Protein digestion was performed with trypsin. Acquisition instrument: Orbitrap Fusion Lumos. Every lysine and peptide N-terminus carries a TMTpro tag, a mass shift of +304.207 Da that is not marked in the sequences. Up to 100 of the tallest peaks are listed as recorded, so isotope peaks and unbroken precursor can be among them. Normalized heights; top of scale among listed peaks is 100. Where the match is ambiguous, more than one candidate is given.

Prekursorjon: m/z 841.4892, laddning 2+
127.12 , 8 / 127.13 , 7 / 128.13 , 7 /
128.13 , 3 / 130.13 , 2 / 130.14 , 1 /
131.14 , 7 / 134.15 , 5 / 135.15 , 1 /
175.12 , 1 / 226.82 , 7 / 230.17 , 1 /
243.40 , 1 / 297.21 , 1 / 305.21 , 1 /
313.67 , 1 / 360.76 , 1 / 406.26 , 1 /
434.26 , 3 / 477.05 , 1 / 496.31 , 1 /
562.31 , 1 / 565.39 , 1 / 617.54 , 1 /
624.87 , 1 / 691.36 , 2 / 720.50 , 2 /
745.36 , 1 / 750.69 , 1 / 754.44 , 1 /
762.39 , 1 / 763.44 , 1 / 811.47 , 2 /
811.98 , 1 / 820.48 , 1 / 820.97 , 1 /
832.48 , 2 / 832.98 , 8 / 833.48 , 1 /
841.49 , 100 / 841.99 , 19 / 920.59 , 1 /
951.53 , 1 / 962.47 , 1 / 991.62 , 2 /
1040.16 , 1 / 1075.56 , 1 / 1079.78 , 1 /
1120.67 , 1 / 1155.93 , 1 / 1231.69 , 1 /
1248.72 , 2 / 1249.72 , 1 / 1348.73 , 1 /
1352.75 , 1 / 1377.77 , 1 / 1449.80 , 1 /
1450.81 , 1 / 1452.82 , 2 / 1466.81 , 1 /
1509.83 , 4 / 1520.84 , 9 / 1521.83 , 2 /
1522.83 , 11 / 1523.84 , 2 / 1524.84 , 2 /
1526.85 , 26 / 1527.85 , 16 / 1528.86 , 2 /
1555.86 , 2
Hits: {"EQEAAELKR": "99%"}
Chemical formula: C60[13C]14H126N16[15N]4O23 | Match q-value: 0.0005 | Observed mass: 1680.964 Da
Identified fragments: 127.12 tag reporter, 127.13 tag reporter, 128.13 tag reporter, 128.13 tag reporter, 130.13 tag reporter, 130.14 tag reporter, 131.14 tag reporter, 134.15 tag reporter, 135.15 tag reporter, 175.12 y(1), 305.21 intact tag, 406.26 a(1), 434.26 b(1), 496.31 y(6)(2+), 562.31 b(2), 624.87 y(8)(2+), 691.36 b(3), 720.50 y(3), 745.36 b(4)-NH3, 754.44 b(8)(2+), 762.39 b(4), 832.48 prec-H2O(2+), 832.98 prec-NH3(2+), 833.48 prec-NH3(2+)+i, 841.49 prec(2+), 841.99 prec(2+)+i, 920.59 y(5), 962.47 b(6), 991.62 y(6), 1075.56 b(7), 1120.67 y(7), 1231.69 y(8)-NH3, 1248.72 y(8), 1249.72 y(8)+i